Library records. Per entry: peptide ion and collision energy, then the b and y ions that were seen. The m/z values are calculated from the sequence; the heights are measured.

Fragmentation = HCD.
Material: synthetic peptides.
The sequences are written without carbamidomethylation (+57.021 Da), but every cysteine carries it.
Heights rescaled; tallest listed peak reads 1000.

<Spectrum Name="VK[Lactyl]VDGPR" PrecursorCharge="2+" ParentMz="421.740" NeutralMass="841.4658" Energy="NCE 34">
<mz_values>175.119 272.172 300.192 329.193 372.206 399.260 444.220 514.287 543.289 743.405</mz_values>
<intensity_values>125 24 158 1000 28 10 216 2 653 394</intensity_values>
<ion>"y_1" "y_2" "b_2" "y_3" "y_6^2" "b_3" "y_4" "b_4" "y_5" "y_6"</ion>
</Spectrum>

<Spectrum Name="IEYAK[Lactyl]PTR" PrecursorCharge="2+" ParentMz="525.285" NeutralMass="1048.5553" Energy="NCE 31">
<mz_values>175.119 243.134 276.167 287.171 322.690 339.179 373.219 404.222 406.197 438.229 468.743 477.234 573.336 644.373 807.436 875.451 936.479</mz_values>
<intensity_values>193 548 40 78 25 23 447 115 57 17 5 17 219 372 1000 5 264</intensity_values>
<ion>"y_1" "b_2" "y_2" "y_4^2" "y_5^2" "b_5^2" "y_3" "y_6^2" "b_3" "b_7^2" "y_7^2" "b_4" "y_4" "y_5" "y_6" "b_7" "y_7"</ion>
</Spectrum>

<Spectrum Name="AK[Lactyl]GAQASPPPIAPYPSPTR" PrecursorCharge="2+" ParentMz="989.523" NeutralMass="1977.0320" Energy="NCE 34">
<mz_values>175.119 272.160 329.182 373.219 598.327 711.375 817.420 1195.647 1292.700 1379.732</mz_values>
<intensity_values>561 136 281 77 170 133 376 136 1000 291</intensity_values>
<ion>"y_1" "b_2" "b_3" "y_3" "y_11^2" "b_14^2" "y_7" "y_11" "y_12" "y_13"</ion>
</Spectrum>

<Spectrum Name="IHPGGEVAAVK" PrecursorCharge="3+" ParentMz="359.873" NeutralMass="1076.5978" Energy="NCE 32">
<mz_values>147.113 159.113 194.631 244.166 246.181 251.150 296.148 317.218 337.198 388.255 405.224 416.719 462.246 482.764 487.324 591.289 616.366 690.357 730.409 761.394</mz_values>
<intensity_values>1000 50 90 111 231 436 165 437 4 924 65 5 132 17 196 677 6 54 31 6</intensity_values>
<ion>"y_1" "y_3^2" "y_4^2" "y_5^2" "y_2" "b_2" "b_6^2" "y_3" "y_7^2" "y_4" "b_4" "b_9^2" "b_5" "y_10^2" "y_5" "b_6" "y_6" "b_7" "y_8" "b_8"</ion>
</Spectrum>

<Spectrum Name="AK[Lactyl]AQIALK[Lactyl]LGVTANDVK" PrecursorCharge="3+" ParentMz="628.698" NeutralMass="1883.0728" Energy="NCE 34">
<mz_values>147.113 246.181 272.160 328.192 343.198 361.208 373.706 458.759 471.256 475.251 484.792 546.288 558.817 584.340 647.336 655.377 746.404 768.461 803.426 916.510 968.578 1116.626 1138.683 1229.710 1300.747</mz_values>
<intensity_values>91 123 189 27 160 69 10 10 177 106 39 170 15 273 411 354 161 387 1000 519 95 102 12 29 12</intensity_values>
<ion>"y_1" "y_2" "b_2" "b_6^2" "b_3" "y_3" "y_7^2" "y_9^2" "b_4" "y_4" "b_8^2" "y_5" "y_10^2" "b_5" "y_6" "b_6" "y_7" "b_7" "y_8" "y_9" "b_8" "y_10" "b_10" "y_11" "y_12"</ion>
</Spectrum>